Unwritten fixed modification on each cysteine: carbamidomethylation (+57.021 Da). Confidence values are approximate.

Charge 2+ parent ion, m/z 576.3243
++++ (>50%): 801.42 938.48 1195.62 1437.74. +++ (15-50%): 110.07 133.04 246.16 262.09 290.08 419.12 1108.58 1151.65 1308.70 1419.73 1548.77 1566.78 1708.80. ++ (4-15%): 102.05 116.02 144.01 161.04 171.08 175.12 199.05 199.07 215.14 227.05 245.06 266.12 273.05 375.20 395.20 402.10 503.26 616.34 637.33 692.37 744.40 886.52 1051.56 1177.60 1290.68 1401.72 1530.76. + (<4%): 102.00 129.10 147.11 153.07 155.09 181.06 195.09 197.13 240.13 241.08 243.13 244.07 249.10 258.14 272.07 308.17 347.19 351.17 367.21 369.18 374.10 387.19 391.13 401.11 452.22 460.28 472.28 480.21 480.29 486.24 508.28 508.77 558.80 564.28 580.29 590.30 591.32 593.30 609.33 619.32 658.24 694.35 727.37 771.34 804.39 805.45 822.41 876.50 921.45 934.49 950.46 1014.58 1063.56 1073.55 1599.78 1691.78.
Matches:
* HQLDVVIAEK [90%]
Chemical formula: C51H86N14O16 | Monoisotopic mass: 1150.6346 Da | Mass error: -0.5 ppm | Matched intensity: 8% | Bonds covered: 7 of 9 | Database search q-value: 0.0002 | Order not shown by the fragments: L3-V5
Matched peaks: {"110.07": "imm H", "692.37": "b6", "886.52": "y8", "102.05": "imm E", "266.12": "b2", "1014.58": "y9", "258.14": "y2-H2O", "805.45": "b7", "347.19": "y3", "593.30": "b5", "249.10": "b2-NH3", "876.50": "b8", "147.11": "y1", "460.28": "y4", "129.10": "y1-H2O"}
Apparently also in the isolation window: CEELSGLHGQLQEAR (3+), giving y1 175.12, y2 246.16, b2 290.08, y3 375.20, b3 419.12, y4 503.26, y5 616.34, y6 744.40, y7 801.42, y8 938.48, y9 1051.56, y10 1108.58, y11 1195.62, y12 1308.70, y13 1437.74, y14 1566.78

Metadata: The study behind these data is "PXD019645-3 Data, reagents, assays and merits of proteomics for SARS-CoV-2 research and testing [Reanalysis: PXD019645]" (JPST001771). Sample details: material: cells. The peptides result from digestion with trypsin. Instrument: Orbitrap Fusion Lumos.